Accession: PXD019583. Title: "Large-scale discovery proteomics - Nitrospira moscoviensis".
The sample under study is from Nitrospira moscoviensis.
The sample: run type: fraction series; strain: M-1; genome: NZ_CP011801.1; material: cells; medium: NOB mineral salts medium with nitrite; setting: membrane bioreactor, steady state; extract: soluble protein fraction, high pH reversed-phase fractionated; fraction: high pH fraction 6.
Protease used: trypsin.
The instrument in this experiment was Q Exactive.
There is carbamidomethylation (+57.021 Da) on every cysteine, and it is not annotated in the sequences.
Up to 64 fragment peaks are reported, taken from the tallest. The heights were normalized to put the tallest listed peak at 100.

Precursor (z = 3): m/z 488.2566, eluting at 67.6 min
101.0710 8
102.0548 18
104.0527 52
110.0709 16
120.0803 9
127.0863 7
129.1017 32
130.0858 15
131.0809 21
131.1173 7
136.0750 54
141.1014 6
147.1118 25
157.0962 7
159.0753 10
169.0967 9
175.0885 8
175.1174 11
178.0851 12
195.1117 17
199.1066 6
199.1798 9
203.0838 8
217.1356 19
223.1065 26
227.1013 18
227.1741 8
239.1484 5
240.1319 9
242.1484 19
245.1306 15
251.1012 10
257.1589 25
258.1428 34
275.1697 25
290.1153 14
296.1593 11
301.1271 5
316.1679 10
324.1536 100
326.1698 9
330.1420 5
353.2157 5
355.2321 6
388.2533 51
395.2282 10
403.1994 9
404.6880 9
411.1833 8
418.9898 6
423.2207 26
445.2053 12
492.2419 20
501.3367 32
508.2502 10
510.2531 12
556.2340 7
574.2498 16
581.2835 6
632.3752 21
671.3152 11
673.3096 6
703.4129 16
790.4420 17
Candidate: YSPPEVSAMILQK
Confidence: confident, 99%
Molecular formula: C66H107N15O20S
Error: -3.9 ppm
Backbone bonds with an ion: 10 of 12
From protein: Chaperone protein DnaK (dnaK, A0A0K2GDF1)
Protein positions: 110-122
Protein's organism: Nitrospira moscoviensis
Order not shown by the fragments: Y1-S2
Annotation:
147.1118 y1 +K
275.1697 y2 +Q
388.2533 y3 +L
501.3367 y4 +I
632.3752 y5 +M
703.4129 y6 +A
790.4420 y7 +S
251.1012 b2 +YS
445.2053 b4 +PP
574.2498 b5 +E
673.3096 b6 +V
129.1017 y1-H2O
130.0858 y1-NH3
257.1589 y2-H2O
258.1428 y2-NH3
330.1420 b3-H2O
556.2340 b5-H2O
223.1065 a2
131.0809 internal SA-CO
159.0753 internal SA
175.0885 internal AM-CO
195.1117 internal PP
199.1066 internal PE-CO
199.1798 internal IL-CO
203.0838 internal AM
217.1356 internal MI-CO
227.1013 internal PE
227.1741 internal IL
242.1484 internal LQ
245.1306 internal MI
290.1153 internal SAM
316.1679 internal AMI
324.1536 internal PPE
326.1698 internal PEV
355.2321 internal ILQ
403.1994 internal SAMI
411.1833 internal SPPE
423.2207 internal PPEV
510.2531 internal PPEVS
101.0710 immonium Q
102.0548 immonium E
104.0527 immonium M
136.0750 immonium Y